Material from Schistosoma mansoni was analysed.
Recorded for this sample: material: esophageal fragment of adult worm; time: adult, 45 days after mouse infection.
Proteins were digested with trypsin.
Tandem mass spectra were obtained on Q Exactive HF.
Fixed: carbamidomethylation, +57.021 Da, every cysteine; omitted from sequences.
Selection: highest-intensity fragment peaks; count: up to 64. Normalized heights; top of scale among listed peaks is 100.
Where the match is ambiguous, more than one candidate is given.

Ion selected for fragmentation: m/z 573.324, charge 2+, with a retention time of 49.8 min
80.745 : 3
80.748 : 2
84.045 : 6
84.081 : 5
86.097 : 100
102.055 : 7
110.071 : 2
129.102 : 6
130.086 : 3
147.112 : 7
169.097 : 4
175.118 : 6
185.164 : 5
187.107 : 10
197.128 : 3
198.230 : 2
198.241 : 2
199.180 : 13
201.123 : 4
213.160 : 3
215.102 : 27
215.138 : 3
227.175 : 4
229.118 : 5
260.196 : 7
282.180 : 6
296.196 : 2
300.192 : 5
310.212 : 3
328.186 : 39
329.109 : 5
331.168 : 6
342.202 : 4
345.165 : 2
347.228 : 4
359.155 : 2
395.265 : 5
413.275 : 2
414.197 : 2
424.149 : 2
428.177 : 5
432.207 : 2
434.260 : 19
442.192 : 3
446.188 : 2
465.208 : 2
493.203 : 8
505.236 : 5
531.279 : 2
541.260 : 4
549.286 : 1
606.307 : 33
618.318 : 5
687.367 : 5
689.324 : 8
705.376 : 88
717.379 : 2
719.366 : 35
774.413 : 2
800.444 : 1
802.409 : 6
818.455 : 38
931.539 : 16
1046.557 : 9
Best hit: VDLIVGDSSIK, firm
Theoretical neutral mass: 1144.6340 Da | Share of listed intensity explained: 73% | Bond coverage: 9 of 10 | Taxon: Schistosoma mansoni
Interpreted peaks:
80.745 : 3 "?"
80.748 : 2 "?"
84.045 : 6 "?"
84.081 : 5 "imm K-NH3"
86.097 : 100 "imm L/I"
102.055 : 7 "?"
110.071 : 2 "?"
129.102 : 6 "y1-H2O"
130.086 : 3 "y1-NH3"
147.112 : 7 "y1"
169.097 : 4 "?"
175.118 : 6 "?"
185.164 : 5 "int(IV-CO)"
187.107 : 10 "a2"
197.128 : 3 "?"
198.230 : 2 "?"
198.241 : 2 "?"
199.180 : 13 "int(LI-CO)"
201.123 : 4 "int(SI)"
213.160 : 3 "int(IV)"
215.102 : 27 "b2"
215.138 : 3 "?"
227.175 : 4 "int(LI)"
229.118 : 5 "int(DL)"
260.196 : 7 "y2"
282.180 : 6 "?"
296.196 : 2 "?"
300.192 : 5 "a3"
310.212 : 3 "?"
328.186 : 39 "b3"
329.109 : 5 "?"
331.168 : 6 "?"
342.202 : 4 "int(DLI)"
345.165 : 2 "?"
347.228 : 4 "y3"
359.155 : 2 "int(VGDS)"
395.265 : 5 "?"
413.275 : 2 "?"
414.197 : 2 "?"
424.149 : 2 "?"
428.177 : 5 "?"
432.207 : 2 "?"
434.260 : 19 "y4"
442.192 : 3 "?"
446.188 : 2 "?"
465.208 : 2 "?"
493.203 : 8 "?"
505.236 : 5 "?"
531.279 : 2 "y5-H2O"
541.260 : 4 "?"
549.286 : 1 "y5"
606.307 : 33 "y6"
618.318 : 5 "?"
687.367 : 5 "y7-H2O"
689.324 : 8 "?"
705.376 : 88 "y7"
717.379 : 2 "?"
719.366 : 35 "?"
774.413 : 2 "?"
800.444 : 1 "y8-H2O"
802.409 : 6 "?"
818.455 : 38 "y8"
931.539 : 16 "y9"
1046.557 : 9 "?"